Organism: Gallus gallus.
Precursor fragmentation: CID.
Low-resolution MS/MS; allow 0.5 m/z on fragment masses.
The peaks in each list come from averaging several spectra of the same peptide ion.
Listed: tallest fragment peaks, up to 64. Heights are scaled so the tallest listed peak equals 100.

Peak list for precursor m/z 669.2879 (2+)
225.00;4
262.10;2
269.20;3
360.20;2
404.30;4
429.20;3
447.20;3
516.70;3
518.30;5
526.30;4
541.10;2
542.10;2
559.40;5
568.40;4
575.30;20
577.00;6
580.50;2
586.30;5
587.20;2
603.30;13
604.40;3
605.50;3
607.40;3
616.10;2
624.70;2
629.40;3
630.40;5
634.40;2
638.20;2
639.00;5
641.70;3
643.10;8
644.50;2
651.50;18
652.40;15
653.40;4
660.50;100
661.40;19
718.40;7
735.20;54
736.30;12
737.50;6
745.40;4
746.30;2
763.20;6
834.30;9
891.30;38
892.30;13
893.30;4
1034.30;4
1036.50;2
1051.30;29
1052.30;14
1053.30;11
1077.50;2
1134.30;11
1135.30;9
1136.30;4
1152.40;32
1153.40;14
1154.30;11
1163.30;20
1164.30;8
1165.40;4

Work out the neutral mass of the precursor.
Mass (neutral) 1336.561 Da, computed as (m/z − 1.00728) × 2.

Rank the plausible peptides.
GKTC(+57.02)GVC(+57.02)GNNDR [0.99]

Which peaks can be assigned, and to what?
  518.30 y4+
  575.30 y5+ +G
  735.20 y6+ +C(+57.02)
  834.30 y7+ +V
  891.30 y8+ +G
  1051.30 y9+ +C(+57.02)
  526.30 y9++
  1152.40 y10+ +T
  447.20 b4+
  603.30 b6+ +GV
  763.20 b7+ +C(+57.02)
  1163.30 b11+
  1034.30 y9-NH3+
  1134.30 y10-H2O+
  269.20 b3-H2O+
  429.20 b4-H2O+
  586.30 b6-NH3+
  660.50 p-H2O++
  587.20 b6-NH3+ isotope
  604.40 b6+ isotope
  736.30 y6+ isotope
  892.30 y8+ isotope
  1052.30 y9+ isotope
  1135.30 y10-H2O+ isotope
  1153.40 y10+ isotope
  1164.30 b11+ isotope